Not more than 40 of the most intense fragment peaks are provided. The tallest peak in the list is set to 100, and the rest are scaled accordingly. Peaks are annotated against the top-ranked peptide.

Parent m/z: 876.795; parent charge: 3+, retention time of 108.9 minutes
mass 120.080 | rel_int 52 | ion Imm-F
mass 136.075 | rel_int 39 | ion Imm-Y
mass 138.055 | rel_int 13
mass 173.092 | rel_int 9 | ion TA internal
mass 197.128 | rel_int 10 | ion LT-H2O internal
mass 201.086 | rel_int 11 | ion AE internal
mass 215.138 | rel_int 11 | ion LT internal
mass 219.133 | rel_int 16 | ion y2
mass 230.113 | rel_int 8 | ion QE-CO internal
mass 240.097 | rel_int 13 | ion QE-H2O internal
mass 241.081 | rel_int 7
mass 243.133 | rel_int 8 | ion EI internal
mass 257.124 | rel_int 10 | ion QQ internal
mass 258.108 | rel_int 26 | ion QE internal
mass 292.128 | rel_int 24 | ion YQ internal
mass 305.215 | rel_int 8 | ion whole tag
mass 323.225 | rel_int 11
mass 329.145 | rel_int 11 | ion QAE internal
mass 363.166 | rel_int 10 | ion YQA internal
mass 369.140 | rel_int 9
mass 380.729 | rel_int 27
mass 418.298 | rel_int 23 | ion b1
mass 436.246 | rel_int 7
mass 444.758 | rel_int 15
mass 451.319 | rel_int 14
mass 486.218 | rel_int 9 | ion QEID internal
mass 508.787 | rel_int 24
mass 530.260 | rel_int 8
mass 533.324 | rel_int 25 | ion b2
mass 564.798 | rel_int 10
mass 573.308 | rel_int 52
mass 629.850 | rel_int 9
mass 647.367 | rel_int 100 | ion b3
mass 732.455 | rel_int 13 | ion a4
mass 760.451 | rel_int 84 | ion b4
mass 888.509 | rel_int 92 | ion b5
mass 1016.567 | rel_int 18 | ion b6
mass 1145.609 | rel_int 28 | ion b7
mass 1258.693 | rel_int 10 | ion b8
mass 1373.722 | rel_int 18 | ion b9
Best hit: (+304.21)-LDNLQQEIDFLTALYQAELS - confident
PTMs: a TMTpro tag on the N-terminus | Elemental formula: C112[13C]7H187N25[15N]2O39 | Monoisotopic mass: 2627.3655 Da | Matched intensity: 77% | Protein match: Keratin, type II cytoskeletal 1 (KRT1, P04264) | Protein positions: 305-324 | Protein's organism: Homo sapiens | Precursor neutral mass: 2627.363 Da | Order taken from the database: F10-E18, L19-S20

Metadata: Organism: Homo sapiens. Proteins were cut into peptides with trypsin. MS instrument: Orbitrap Exploris 480 | fragmentation: HCD.